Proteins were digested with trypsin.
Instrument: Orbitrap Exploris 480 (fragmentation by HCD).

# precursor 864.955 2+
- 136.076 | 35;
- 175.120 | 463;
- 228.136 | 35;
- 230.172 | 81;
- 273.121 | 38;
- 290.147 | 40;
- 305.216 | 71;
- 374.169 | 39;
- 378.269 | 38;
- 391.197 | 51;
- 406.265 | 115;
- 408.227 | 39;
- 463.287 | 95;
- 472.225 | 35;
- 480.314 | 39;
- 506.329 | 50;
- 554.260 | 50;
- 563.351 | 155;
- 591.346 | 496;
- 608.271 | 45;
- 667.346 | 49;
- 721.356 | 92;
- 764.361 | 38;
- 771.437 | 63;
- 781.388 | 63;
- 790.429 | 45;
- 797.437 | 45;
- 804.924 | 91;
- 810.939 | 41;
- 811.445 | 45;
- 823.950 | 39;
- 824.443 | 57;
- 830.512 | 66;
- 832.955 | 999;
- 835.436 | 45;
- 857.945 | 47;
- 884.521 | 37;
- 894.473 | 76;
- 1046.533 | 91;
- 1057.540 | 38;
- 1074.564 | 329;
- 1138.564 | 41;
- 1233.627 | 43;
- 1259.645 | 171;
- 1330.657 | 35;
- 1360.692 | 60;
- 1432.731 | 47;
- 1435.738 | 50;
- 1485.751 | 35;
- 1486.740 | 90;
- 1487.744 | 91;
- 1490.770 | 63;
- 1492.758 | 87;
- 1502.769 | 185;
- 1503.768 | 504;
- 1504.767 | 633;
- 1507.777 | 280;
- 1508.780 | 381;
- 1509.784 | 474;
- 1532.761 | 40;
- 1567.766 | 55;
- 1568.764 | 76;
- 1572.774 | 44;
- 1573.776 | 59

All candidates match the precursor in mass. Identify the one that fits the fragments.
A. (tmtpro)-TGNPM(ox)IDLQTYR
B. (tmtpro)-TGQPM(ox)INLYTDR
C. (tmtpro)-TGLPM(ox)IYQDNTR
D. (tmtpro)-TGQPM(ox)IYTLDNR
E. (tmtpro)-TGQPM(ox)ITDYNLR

Best fit: B
Matching b and y ions: 3 for A, 12 for B, 3 for C, 9 for D and 9 for E.

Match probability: 99%
Ion assignments:
immonium Y 136.076
y1 175.120
y2-NH3 273.121
y2 290.147
tag ion 305.216
y3-NH3 374.169
a1 378.269
y3 391.197
b1 406.265
b2 463.287
internal PM(ox)IN 472.225
y4 554.260
a3 563.351
b3 591.346
y5 667.346
y6-NH3 764.361
b5-CH4SO 771.437
y6 781.388
p-CH4SO++ 832.955
b5 835.436
b6-CH4SO 884.521
y7 894.473
y9-CH4SO 1074.564
y9 1138.564
y11-CH4SO 1259.645